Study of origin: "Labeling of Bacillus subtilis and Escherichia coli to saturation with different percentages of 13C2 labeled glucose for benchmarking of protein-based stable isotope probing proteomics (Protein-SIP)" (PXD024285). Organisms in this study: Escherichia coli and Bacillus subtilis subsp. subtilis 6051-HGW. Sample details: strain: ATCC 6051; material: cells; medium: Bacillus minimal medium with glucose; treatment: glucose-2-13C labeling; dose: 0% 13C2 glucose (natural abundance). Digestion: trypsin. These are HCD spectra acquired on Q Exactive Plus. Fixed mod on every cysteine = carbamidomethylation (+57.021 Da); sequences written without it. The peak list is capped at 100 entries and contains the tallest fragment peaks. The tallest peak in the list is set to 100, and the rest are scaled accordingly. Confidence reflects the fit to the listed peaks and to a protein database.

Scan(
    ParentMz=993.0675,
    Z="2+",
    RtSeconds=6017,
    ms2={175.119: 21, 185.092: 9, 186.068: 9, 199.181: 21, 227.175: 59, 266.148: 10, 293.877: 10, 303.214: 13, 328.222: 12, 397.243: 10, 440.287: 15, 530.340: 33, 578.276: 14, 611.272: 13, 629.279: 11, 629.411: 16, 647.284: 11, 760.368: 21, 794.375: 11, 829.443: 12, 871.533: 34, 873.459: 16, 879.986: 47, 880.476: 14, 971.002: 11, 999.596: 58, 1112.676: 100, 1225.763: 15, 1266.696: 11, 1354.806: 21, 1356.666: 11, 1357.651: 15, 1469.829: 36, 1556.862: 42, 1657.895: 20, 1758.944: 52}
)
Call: IITTSDEILQELVNLKR
Posterior probability: 99%
Formula: C87H153N23O29
Calculated mass: 1984.1205 Da
Matched intensity: 78%
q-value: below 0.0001
Source protein: Flagellar basal-body rod protein FlgG (flgG, P23446)
Residues: 248-264
Taxon: Bacillus subtilis
Order taken from the database: E11-L12, N14-L15
Fragment assignments:
1112.676 → y9
227.175 → b2
999.596 → y8
1758.944 → y15
879.986 → y15 2+
1556.862 → y13
1469.829 → y12
871.533 → y7
530.340 → y4
1354.806 → y11
760.368 → b7
199.181 → a2
175.119 → y1
1657.895 → y14
629.411 → y5
873.459 → b8
1225.763 → y10
440.287 → int(LVNL)
303.214 → y2
328.222 → b3